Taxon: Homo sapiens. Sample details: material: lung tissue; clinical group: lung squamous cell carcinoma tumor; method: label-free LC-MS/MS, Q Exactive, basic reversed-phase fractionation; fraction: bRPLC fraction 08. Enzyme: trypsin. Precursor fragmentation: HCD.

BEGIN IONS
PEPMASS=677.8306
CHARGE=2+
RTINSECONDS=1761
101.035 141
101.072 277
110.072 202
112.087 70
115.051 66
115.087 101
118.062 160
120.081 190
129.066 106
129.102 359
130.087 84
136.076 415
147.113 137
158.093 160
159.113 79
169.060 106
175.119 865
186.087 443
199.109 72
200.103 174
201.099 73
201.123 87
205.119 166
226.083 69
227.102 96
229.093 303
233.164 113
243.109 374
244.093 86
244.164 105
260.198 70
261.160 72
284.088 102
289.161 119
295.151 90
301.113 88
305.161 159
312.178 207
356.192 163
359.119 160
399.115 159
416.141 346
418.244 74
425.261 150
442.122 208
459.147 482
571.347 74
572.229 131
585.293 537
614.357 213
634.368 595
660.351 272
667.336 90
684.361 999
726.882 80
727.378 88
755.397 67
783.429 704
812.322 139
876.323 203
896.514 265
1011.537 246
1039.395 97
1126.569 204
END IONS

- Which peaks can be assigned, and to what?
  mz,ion
175.119,y1 +R
312.178,y2 +H
425.261,y3 +L
585.293,y4 +C[Carbamidomethyl]
684.361,y5 +V
783.429,y6 +V
896.514,y7 +L
1011.537,y8 +D
1126.569,y9 +D
101.035,b1 +[Carbamyl]-G
229.093,b2 +Q
459.147,b4 +DD
572.229,b5 +L
158.093,y1-NH3
295.151,y2-NH3
667.336,y5-NH3
442.122,b4-NH3
201.099,a2
244.093,int(QD)
359.119,int(QDD)
101.072,Q immonium
110.072,H immonium
112.087,R-NH3 immonium

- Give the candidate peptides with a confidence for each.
  [Carbamyl]-GQDDLVVC[Carbamidomethyl]LHR, probability 99%

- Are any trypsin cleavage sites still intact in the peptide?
  There are none.

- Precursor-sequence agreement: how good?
  That is an error of +0.5 ppm, since the calculated m/z is 677.8302.